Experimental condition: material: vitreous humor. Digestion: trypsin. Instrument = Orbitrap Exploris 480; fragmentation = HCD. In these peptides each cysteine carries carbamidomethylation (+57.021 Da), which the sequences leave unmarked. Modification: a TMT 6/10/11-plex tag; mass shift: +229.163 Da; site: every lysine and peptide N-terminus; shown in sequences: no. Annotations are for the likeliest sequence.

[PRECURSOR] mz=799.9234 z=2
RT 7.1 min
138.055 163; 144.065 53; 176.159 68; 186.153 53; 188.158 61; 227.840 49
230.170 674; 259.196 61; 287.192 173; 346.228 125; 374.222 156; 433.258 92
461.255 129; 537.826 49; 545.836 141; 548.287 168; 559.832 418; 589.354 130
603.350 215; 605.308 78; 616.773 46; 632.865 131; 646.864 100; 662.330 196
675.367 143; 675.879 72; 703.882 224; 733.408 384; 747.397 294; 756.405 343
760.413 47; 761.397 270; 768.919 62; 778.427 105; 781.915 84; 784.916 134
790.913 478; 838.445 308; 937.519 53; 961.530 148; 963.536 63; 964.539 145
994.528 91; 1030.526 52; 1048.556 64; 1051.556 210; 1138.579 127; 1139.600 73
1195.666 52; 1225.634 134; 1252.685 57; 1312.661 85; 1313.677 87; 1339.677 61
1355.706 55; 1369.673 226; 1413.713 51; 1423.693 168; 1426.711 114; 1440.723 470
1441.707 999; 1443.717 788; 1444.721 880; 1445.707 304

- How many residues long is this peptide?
  Residue count: 14.

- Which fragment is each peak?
  838.445 -> y7, 937.519 -> y8, 994.528 -> y9, 1051.556 -> y10, 1138.579 -> y11, 1225.634 -> y12, 1312.661 -> y13, 287.192 -> b1, 374.222 -> b2, 461.255 -> b3, 548.287 -> b4, 605.308 -> b5, 662.330 -> b6, 761.397 -> b7, 559.832 -> b8(2+), 603.350 -> b9(2+), 646.864 -> b10(2+), 675.367 -> b11(2+), 703.882 -> b12(2+), 747.397 -> b13(2+), 259.196 -> a1, 346.228 -> a2, 433.258 -> a3, 790.913 -> precursor-H2O(2+), 589.354 -> internal KSSG, 230.170 -> tag ion

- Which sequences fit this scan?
  #1 GSSSGGVKSSGGSS (0.99)